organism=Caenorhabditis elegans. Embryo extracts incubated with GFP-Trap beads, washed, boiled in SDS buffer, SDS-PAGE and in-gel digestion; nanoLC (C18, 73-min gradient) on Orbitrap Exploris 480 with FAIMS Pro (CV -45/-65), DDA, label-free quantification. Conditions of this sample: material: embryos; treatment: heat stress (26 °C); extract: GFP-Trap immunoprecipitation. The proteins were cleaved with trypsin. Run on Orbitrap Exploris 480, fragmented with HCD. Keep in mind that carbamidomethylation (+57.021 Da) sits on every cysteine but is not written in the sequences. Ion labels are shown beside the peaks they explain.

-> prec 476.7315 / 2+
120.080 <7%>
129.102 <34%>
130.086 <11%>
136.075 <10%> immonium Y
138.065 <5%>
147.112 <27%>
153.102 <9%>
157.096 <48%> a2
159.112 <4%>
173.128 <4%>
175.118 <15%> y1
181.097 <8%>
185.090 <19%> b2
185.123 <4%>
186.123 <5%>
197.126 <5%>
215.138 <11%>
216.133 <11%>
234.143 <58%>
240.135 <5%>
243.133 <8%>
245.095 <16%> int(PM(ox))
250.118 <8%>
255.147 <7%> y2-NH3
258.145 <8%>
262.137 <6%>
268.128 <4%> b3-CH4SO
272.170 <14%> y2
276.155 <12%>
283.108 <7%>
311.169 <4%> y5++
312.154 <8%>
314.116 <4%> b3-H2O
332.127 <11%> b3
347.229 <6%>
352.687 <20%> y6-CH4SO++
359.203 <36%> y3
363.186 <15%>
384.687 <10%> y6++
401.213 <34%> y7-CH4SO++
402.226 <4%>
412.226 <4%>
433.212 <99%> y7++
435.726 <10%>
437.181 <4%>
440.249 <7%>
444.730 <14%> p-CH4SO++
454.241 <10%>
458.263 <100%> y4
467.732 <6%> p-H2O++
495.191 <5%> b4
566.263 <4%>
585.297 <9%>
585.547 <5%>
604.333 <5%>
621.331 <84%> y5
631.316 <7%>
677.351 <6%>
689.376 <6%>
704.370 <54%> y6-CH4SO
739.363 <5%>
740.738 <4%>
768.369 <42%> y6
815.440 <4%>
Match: SPM(ox)YVSPR (almost certain)
Molecular formula: C41H65N11O13S | Matched intensity: 63% | Bonds covered: 7 of 7 | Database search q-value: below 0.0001 | Protein match: RNA-directed RNA polymerase (rrf-1, G5ECM1) | Organism: Caenorhabditis elegans | Precursor neutral mass: 951.448 Da | Order taken from the database: none